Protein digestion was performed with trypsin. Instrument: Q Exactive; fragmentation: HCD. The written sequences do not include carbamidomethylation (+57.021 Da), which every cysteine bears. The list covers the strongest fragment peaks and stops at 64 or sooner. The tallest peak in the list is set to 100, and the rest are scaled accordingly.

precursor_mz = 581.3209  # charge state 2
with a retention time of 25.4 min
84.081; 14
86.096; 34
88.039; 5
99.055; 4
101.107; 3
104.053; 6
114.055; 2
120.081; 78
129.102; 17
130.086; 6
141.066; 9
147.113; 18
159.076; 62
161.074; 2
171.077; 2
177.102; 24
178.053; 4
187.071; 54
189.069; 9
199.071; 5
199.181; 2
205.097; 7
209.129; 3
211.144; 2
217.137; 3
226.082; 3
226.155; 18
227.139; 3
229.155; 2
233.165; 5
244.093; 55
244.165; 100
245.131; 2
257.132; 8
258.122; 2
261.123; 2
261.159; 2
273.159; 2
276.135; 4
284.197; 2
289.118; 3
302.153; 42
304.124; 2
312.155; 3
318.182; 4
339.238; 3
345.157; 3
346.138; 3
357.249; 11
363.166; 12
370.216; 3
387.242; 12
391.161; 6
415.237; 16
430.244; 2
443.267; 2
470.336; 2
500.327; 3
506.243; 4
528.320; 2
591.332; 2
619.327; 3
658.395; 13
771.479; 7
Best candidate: DAGFLGMIIPK
Estimated confidence: almost certain
Theoretical neutral mass: 1160.6264 Da
Matched peaks: 147.113 -> y1; 244.165 -> y2; 357.249 -> y3; 470.336 -> y4; 658.395 -> y6; 771.479 -> y7; 187.071 -> b2; 244.093 -> b3; 391.161 -> b4; 129.102 -> y1-H2O; 130.086 -> y1-NH3; 226.155 -> y2-H2O; 227.139 -> y2-NH3; 339.238 -> y3-H2O; 226.082 -> b3-H2O; 88.039 -> a1; 159.076 -> a2; 363.166 -> a4; 161.074 -> int. GM-CO; 177.102 -> int. GF-CO; 189.069 -> int. GM; 205.097 -> int. GF; 211.144 -> int. IP; 217.137 -> int. MI-CO; 233.165 -> int. FL-CO; 245.131 -> int. MI; 261.159 -> int. FL; 276.135 -> int. AGF; 302.153 -> int. LGM; 318.182 -> int. GFL; 415.237 -> int. LGMI; 84.081 -> K-NH3 immonium; 86.096 -> L/I immonium; 101.107 -> K immonium; 104.053 -> M immonium; 120.081 -> F immonium